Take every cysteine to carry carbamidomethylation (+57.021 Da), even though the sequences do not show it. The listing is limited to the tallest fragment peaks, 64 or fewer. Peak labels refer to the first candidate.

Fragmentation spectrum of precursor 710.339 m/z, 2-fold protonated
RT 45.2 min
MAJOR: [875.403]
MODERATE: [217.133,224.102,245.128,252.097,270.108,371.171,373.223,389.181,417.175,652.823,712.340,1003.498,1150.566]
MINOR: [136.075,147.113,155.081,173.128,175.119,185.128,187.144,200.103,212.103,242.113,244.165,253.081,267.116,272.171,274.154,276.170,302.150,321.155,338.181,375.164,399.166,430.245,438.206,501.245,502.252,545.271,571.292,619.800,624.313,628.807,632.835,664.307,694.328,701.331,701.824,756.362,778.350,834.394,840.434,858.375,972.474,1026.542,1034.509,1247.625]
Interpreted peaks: y2 at 338.181, y3 at 501.245, y4 at 664.307, y5 at 778.350, y6 at 875.403, y6^2+ at 438.206, y7 at 1003.498, y7^2+ at 502.252, y8 at 1150.566, y9 at 1247.625, y9^2+ at 624.313, y10^2+ at 652.823, b3 at 270.108, b4 at 417.175, b5 at 545.271, b7 at 756.362, b10^2+ at 619.800, y2-NH3 at 321.155, y6-NH3 at 858.375, b3-H2O at 252.097, b3-NH3 at 253.081, b4-H2O at 399.166, a3 at 242.113, a4 at 389.181, prec-H2O^2+ at 701.331, prec-NH3^2+ at 701.824, internal GP at 155.081, internal PN at 212.103, internal PF-CO at 217.133, internal PF at 245.128, internal FK at 276.170, internal GPF at 302.150, internal PFK at 373.223, internal PNY at 375.164, internal GPFK at 430.245, internal PNYYR at 694.328, Y immonium at 136.075
Sequences that fit:
1. N(+0.98)GPFKPNYYRY [0.99]
PTMs: deamidation on N1; Elemental formula: C68H90N16O18; Explained intensity: 84%

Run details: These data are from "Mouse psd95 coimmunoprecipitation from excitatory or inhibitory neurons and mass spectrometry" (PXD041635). The sample comes from Mus musculus. The digestion used trypsin. Spectra from LTQ, fragmentation method HCD.